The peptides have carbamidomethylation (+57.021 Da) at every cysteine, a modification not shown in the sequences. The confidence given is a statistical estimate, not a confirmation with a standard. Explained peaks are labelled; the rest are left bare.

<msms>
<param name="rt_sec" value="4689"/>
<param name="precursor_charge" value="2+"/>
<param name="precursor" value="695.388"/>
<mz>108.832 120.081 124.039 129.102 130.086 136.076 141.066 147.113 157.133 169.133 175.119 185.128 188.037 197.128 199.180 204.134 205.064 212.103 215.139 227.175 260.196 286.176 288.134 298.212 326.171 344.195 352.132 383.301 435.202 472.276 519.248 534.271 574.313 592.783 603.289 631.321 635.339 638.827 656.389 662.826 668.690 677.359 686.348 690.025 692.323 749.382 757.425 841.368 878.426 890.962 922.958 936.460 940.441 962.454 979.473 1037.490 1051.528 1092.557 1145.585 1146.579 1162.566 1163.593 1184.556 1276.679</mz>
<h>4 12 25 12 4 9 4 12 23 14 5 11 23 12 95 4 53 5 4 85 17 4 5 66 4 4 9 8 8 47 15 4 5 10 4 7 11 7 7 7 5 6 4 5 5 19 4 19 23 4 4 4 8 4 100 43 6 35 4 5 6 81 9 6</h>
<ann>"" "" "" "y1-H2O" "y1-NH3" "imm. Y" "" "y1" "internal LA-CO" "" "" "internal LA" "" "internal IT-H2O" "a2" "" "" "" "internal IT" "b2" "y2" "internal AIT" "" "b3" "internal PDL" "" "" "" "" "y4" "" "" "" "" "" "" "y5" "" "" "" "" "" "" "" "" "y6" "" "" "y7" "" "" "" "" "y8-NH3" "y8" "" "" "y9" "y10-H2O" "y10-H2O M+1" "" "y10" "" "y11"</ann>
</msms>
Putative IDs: {"LLAITENYPDLK": "near certain"}
Modified residues: none; Explained intensity: 64%; Bond coverage: 10 of 11; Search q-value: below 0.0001; Order taken from the database: P9-D10
Another precursor seems to contribute: GM[Oxidation]FPVFCVCAGK, 2+, precursor 694.81. Ions: y2 204.13, b2 205.06, b3 352.13, y4 435.20, y5 534.27, y7 841.37, y8 940.44, y9 1037.49, y10 1184.56

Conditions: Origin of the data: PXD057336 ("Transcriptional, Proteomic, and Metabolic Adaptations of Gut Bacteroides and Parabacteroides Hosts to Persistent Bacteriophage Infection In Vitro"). Cleavage enzyme: trypsin. Data were collected with HCD fragmentation on Orbitrap Exploris 480.